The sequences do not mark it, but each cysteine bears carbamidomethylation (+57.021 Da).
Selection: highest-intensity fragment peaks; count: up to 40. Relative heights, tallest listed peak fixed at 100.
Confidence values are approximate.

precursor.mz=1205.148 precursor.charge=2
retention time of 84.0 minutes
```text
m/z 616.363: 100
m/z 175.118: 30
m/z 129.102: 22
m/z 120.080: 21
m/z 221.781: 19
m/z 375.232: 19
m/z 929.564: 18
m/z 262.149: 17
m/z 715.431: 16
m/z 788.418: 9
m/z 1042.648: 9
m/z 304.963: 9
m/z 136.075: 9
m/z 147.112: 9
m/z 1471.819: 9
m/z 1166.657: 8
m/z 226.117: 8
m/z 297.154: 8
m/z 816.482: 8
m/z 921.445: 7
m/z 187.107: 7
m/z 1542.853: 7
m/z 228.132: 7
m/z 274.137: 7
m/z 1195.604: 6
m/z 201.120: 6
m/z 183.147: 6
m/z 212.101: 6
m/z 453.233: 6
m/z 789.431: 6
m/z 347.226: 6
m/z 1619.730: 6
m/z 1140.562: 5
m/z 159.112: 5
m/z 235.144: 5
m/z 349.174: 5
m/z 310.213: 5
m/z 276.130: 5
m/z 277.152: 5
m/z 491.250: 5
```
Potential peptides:
- NLGPWGELATDNVILTVPTASLK (very likely)
Matched intensity: 47%
Bond coverage: 10 of 22
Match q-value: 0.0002
Source protein: TRPM8 channel-associated factor 2 (Tcaf2, Q921K8)
Taxon: Mus musculus
Peak assignments:
147.112  y(1) +K
347.226  y(3) +SL
616.363  y(6) +PTA
715.431  y(7) +V
816.482  y(8) +T
929.564  y(9) +L
1042.648  y(10) +I
1471.819  y(14)
1542.853  y(15) +A
228.132  b(2) +NL
129.102  y(1)-H2O
921.445  b(9)-NH3
201.120  internal TV

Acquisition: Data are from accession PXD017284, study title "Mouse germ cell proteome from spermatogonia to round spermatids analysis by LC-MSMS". organism=Mus musculus. Sample conditions: material: male germ cells; fraction: fraction 4. Digested with trypsin. MS2 spectra: HCD, acquired on Q Exactive HF.